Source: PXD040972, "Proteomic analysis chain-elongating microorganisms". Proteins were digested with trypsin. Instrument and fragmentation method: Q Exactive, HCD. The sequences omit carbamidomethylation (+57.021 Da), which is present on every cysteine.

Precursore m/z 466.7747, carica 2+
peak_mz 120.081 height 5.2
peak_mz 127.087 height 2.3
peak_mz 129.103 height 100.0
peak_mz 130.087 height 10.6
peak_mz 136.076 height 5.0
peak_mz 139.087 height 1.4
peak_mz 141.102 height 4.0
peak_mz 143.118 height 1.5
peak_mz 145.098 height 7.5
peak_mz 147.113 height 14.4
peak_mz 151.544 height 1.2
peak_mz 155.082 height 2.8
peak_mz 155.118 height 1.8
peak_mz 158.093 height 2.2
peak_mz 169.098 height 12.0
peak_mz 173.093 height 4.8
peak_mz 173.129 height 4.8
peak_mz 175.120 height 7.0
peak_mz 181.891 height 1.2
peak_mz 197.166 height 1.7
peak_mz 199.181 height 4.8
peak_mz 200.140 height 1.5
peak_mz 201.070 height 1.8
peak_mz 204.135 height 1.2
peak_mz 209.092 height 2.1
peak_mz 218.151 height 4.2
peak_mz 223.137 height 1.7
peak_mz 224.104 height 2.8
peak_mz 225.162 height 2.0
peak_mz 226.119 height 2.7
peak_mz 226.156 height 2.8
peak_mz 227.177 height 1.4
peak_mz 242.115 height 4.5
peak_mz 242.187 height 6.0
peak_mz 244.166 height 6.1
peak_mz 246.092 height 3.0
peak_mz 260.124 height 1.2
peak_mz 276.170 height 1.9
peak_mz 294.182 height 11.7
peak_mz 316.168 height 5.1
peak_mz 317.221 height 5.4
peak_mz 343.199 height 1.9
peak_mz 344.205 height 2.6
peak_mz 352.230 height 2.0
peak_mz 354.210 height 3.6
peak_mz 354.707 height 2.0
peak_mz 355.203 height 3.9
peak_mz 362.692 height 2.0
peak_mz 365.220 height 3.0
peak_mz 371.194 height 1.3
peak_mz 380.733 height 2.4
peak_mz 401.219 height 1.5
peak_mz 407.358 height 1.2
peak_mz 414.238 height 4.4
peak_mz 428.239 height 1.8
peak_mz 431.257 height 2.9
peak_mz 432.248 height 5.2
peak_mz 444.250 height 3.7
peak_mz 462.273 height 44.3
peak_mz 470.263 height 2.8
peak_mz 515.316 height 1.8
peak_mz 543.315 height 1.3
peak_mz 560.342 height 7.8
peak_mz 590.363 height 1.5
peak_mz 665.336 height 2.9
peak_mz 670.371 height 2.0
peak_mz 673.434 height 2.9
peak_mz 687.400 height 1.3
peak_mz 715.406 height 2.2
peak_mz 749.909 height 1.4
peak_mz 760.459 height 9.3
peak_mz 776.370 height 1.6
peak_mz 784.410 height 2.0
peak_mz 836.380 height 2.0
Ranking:
- ATSIKDVAK [99%]
Modified residues: none
Theoretical neutral mass: 931.5338 Da
Precursor mass error: +1.1 ppm
Share of listed intensity explained: 52%
Bond coverage: 8 of 8
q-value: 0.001
Measured neutral mass: 931.535 Da
Residues the ladder does not order: none
Assignments:
m/z 129.103: y_1-18
m/z 130.087: y_1-17
m/z 145.098: a_2
m/z 147.113: y_1
m/z 155.082: b_2-18
m/z 173.093: b_2
m/z 200.140: y_2-18
m/z 218.151: y_2
m/z 242.115: b_3-18
m/z 260.124: b_3
m/z 317.221: y_3
m/z 343.199: internal-KDV
m/z 355.203: b_4-18
m/z 380.733: y_7(2+)
m/z 414.238: y_4-18
m/z 431.257: y_8(2+)
m/z 432.248: y_4
m/z 444.250: internal-SIKD
m/z 543.315: y_5-17
m/z 560.342: y_5
m/z 673.434: y_6
m/z 715.406: b_7
m/z 760.459: y_7